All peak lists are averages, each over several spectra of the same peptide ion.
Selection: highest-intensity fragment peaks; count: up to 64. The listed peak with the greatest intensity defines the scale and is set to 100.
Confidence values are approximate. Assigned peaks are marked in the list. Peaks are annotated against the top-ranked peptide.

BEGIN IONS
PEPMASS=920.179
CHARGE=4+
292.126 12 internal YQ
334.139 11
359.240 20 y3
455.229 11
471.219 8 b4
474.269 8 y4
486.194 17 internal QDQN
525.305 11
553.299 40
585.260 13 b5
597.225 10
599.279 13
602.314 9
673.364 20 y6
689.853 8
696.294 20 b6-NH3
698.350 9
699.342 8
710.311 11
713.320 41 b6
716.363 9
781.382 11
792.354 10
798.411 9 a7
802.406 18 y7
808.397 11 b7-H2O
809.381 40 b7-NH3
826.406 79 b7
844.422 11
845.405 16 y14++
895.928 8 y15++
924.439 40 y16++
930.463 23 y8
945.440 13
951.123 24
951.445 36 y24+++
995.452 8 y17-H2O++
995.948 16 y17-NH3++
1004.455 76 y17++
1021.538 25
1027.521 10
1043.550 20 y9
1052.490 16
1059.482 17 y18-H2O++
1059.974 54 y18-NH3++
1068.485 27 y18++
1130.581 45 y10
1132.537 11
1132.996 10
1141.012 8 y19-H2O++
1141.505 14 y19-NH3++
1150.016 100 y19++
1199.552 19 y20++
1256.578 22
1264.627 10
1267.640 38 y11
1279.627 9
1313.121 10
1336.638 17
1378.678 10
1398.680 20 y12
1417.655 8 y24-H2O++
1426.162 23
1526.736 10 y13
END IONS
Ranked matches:
- VQDQNQIPELN[Deamidated]VYQC[Carbamidomethyl]GTYQMHSLQEAQDIAR (prob. 99%)
Modified residues: deamidation on N11 and carbamidomethylation on C15; Formula: C155H241N45O55S2; Monoisotopic mass: 3676.6886 Da; Backbone bonds with an ion: 21 of 30; Protein's organism: Escherichia coli

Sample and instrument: Sample source (organism): Escherichia coli. These are HCD spectra.